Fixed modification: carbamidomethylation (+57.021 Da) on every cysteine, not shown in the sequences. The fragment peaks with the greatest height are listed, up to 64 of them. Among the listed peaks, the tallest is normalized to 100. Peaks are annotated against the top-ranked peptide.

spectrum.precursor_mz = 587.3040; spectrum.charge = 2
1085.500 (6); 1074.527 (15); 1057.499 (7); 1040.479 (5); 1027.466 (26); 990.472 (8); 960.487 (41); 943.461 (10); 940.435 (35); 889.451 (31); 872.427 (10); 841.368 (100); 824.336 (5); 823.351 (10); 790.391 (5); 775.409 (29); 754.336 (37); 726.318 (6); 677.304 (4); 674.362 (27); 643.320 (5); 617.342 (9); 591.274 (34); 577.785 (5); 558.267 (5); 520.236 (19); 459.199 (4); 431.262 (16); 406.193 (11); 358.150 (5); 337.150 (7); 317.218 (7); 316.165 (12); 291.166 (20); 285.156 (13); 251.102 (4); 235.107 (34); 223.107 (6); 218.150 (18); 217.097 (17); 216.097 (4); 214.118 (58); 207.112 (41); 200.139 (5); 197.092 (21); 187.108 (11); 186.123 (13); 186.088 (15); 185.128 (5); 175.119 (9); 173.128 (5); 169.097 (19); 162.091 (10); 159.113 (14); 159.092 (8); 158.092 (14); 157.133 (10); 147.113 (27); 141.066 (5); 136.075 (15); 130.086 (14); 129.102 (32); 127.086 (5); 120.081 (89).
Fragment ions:
- 147.113: y1 +K
- 218.150: y2 +A
- 317.218: y3 +V
- 431.262: y4 +N
- 617.342: y5 +W
- 674.362: y6 +G
- 775.409: y7 +T
- 889.451: y8 +N
- 960.487: y9 +A
- 1074.527: y10 +N
- 214.118: b2 +VN
- 285.156: b3 +A
- 129.102: y1-H2O
- 130.086: y1-NH3
- 200.139: y2-H2O
- 872.427: y8-NH3
- 943.461: y9-NH3
- 1057.499: y10-NH3
- 197.092: b2-NH3
- 726.318: b7-NH3
- 186.123: a2
- 358.150: int GWN
- 459.199: int NTGW
- 159.092: Imm-W
Proposed peptide: VNANTGWNVAK, secure, 99%
Modifications: none | Formula: C51H80N16O16 | Error: -0.3 ppm | Bonds covered: 10 of 10 | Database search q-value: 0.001 | Observed mass: 1172.593 Da | Order not fixed by the main ion series: none

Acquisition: The protease here was trypsin. Recorded with HCD fragmentation (instrument: Q Exactive HF).